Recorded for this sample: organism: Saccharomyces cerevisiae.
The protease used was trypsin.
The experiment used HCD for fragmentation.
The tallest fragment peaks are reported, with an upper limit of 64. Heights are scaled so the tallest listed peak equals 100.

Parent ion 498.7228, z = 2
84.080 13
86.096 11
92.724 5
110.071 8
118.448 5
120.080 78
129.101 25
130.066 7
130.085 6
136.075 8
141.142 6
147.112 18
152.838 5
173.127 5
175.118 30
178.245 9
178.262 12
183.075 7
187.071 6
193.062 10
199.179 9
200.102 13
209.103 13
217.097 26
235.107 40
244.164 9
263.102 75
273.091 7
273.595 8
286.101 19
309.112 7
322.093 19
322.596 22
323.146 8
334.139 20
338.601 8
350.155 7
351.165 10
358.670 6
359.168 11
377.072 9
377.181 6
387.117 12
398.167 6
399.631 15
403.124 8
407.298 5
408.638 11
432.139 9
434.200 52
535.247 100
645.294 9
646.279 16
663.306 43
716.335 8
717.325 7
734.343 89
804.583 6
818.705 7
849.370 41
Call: FDAQTGSDR
Conf.: very high
Modified residues: none | Chemical formula: C40H61N13O17 | Cleavages seen: 7 of 8 | Precursor neutral mass: 995.431 Da | Residues whose order the peaks leave open: S7-D8
Peaks accounted for: 175.118 y1 +R; 377.181 y3 +SD; 434.200 y4 +G; 535.247 y5 +T; 663.306 y6 +Q; 734.343 y7 +A; 849.370 y8 +D; 263.102 b2 +FD; 334.139 b3 +A; 359.168 y3-H2O; 645.294 y6-H2O; 646.279 y6-NH3; 716.335 y7-H2O; 358.670 y7-H2O^2+; 235.107 a2; 187.071 int. DA; 200.102 int. AQ; 120.080 immonium F